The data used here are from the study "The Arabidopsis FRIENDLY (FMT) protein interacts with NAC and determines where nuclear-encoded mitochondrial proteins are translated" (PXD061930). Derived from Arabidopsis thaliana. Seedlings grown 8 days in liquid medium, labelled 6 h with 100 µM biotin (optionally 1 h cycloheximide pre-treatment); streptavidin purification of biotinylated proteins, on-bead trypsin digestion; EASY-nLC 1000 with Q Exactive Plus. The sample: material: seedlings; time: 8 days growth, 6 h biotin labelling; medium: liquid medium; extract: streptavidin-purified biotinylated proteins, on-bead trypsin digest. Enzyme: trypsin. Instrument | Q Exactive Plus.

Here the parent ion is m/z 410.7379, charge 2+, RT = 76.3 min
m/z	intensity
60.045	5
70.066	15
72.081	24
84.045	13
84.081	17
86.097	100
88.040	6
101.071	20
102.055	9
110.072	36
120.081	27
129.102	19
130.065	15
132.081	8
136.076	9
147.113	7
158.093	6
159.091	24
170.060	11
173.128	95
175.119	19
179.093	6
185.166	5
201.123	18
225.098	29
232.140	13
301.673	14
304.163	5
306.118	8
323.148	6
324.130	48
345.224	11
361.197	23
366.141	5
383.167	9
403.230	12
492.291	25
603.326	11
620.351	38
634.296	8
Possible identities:
1. SIQFLGR (prob. 0.50)
2. SLQFLGR (prob. 0.50)
Labelled peaks under the best match:
60.045 → a1
84.045 → Imm-Q-NH3
86.097 → Imm-L/I
101.071 → Imm-Q
120.081 → Imm-F
158.093 → y1-NH3
173.128 → a2
175.119 → y1
201.123 → b2
232.140 → y2
345.224 → y3
492.291 → y4
603.326 → y5-NH3
620.351 → y5